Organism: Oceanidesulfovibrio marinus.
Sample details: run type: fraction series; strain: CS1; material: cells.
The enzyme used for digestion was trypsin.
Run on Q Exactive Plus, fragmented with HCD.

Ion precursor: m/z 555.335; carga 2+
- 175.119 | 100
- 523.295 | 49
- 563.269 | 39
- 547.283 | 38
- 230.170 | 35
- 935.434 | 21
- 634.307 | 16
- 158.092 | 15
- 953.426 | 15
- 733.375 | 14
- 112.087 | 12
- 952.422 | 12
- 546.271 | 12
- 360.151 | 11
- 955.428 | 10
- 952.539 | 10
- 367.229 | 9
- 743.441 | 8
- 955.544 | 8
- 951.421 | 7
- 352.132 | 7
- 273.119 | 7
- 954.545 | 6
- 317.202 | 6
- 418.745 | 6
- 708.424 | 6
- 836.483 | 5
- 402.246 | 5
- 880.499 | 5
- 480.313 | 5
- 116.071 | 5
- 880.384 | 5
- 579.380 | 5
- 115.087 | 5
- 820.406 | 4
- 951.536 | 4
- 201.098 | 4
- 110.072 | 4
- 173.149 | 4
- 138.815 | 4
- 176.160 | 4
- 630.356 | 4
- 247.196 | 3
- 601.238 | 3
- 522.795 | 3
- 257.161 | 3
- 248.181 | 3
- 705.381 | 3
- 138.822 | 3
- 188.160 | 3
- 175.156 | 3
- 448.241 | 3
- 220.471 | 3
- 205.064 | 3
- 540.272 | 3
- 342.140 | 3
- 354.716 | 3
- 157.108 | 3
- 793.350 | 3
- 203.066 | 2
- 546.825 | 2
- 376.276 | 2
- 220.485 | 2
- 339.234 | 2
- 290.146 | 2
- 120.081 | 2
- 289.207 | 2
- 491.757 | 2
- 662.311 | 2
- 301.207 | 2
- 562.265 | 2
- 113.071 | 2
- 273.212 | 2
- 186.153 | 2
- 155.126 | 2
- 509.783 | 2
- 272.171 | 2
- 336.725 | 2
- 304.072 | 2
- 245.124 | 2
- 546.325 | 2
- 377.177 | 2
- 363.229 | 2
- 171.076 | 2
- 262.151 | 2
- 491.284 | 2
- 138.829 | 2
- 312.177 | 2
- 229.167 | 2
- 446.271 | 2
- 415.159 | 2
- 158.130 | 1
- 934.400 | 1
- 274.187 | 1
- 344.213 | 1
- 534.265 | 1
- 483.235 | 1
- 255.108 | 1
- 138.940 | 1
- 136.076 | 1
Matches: {"(tmt)-HLVEQVR": "99%"}
Modified residues: a TMT 6/10/11-plex tag on the N-terminus; Theoretical neutral mass: 1108.6556 Da; Intensity explained: 35%; Backbone bonds with an ion: 6 of 6
Peak identities: 110.072 = imm(H) | 112.087 = imm(R-NH3) | 157.108 = y1-H2O | 158.092 = y1-NH3 | 175.119 = y1 | 230.170 = tag ion | 257.161 = y2-NH3 | 274.187 = y2 | 339.234 = a1 | 354.716 = b4(2+) | 367.229 = b1 | 402.246 = y3 | 418.745 = b5(2+) | 480.313 = b2 | 546.325 = parent-H2O(2+) | 546.825 = parent-NH3(2+) | 579.380 = b3 | 630.356 = y5 | 708.424 = b4 | 743.441 = y6 | 836.483 = b5